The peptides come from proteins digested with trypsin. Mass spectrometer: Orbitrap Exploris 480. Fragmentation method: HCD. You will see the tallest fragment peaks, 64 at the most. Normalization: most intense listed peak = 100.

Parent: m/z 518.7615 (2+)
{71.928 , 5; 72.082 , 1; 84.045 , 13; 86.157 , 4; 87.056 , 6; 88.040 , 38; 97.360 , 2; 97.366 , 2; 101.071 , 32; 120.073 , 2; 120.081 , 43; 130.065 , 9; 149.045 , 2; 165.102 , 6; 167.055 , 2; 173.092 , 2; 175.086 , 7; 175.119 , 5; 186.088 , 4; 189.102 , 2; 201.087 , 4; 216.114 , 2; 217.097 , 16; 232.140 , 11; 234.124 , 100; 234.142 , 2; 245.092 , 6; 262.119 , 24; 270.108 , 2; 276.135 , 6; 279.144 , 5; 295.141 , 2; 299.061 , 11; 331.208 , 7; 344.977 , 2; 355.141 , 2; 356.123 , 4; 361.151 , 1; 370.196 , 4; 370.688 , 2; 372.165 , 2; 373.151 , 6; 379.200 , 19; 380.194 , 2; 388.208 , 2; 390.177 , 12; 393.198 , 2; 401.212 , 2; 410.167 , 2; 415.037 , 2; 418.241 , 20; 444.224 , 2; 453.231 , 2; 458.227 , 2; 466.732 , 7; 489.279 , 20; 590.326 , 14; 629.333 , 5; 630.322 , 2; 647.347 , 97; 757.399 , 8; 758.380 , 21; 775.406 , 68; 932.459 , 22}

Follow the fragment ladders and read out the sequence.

The 2+ precursor at m/z 518.7615 corresponds to a neutral mass of 1035.508 Da.

Series: y; read from: C-terminus; start: water plus a proton (19.018):
y1 175.119: +156.101 = R
y2 232.140: +57.021 = G
y3 331.208: +99.068 = V
y4 418.241: +87.033 = S
y5 489.279: +71.038 = A
y6 590.326: +101.047 = T
y7 647.347: +57.021 = G
y8 775.406: +128.059 = Q
Step from the final y ion to the whole peptide (MH+): 261.11 = possibly F + N

b series, N-terminal residue first, counted from a proton (1.007):
b2 262.119: +261.112 = possibly F + N
b3 390.177: +128.058 = Q

So far the sequence reads (261.112 Da)QGTASVGR, with masses in place of the unread parts.

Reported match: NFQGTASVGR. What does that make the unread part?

261.112 Da is NF, whose residues add up to 261.111.
Peptide mass: 1035.510 Da (calculated).

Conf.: 0.99
Ions assigned:
mz,ion
72.082,V immonium
84.045,Q-NH3 immonium
87.056,a1
101.071,Q immonium
120.081,F immonium
173.092,TA internal
175.119,y1
186.088,QG internal
232.140,y2
234.124,a2
245.092,b2-NH3
262.119,b2
276.135,FQ internal
331.208,y3
372.165,b3-H2O
373.151,b3-NH3
379.200,y8-H2O(2+)
388.208,y8(2+)
390.177,b3
401.212,y4-NH3
418.241,y4
453.231,y9-NH3(2+)
489.279,y5
590.326,y6
629.333,y7-H2O
630.322,y7-NH3
647.347,y7
757.399,y8-H2O
758.380,y8-NH3
775.406,y8